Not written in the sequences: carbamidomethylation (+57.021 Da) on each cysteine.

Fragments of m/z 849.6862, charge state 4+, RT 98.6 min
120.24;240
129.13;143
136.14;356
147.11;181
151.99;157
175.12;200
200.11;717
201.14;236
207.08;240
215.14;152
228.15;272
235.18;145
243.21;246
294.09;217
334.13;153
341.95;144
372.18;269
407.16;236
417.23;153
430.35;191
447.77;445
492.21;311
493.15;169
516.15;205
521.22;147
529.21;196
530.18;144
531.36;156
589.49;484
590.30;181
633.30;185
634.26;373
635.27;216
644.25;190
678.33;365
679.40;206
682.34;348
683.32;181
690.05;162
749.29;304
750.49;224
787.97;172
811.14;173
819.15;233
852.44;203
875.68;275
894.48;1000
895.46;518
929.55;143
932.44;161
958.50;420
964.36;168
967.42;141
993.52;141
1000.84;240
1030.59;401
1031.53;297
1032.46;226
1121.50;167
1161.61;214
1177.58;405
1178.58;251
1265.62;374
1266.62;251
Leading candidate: YAVVRPASGEFLADGIIEEIGSGAVPDHDAALR
Confidence: 0.99
Chemical formula: C150H235N41O49
Matched intensity: 46%
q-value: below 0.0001
Protein match: Acetate kinase (ackA, A0QQK1)
Organism: Mycolicibacterium smegmatis
Observed mass: 3394.716 Da
Order not fixed by the main ion series: Y1-A2, V4-E10, L12-G15, G21-S22, G23-A24, P26-D27, H28-D29, A30-L32
Assigned peaks: 136.14 is imm Y, 175.12 is y1, 207.08 is a2, 235.18 is b2, 334.13 is b3, 430.35 is y4, 447.77 is y8 2+, 589.49 is b11 2+ or b5, 633.30 is y13 2+, 682.34 is y6, 683.32 is y6 M+1, 690.05 is y14 2+, 819.15 is y16 2+, 875.68 is y17 2+, 894.48 is y8, 895.46 is y8 M+1, 932.44 is y18 2+, 993.52 is y9, 1030.59 is b10, 1031.53 is b10 M+1, 1121.50 is y11, 1177.58 is b11, 1178.58 is b11 M+1, 1265.62 is y13, 1266.62 is y13 M+1

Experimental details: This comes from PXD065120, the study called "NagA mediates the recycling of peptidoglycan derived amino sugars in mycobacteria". organism=Mycolicibacterium smegmatis. Experimental condition: material: whole cells; medium: Middlebrook 7H9; time: mid-exponential phase (OD600 0.8); genotype: nagA deletion mutant. Proteins were cut into peptides with trypsin. These spectra were measured on Orbitrap Fusion. Fragments were measured at unit resolution, so match them within 0.5 m/z.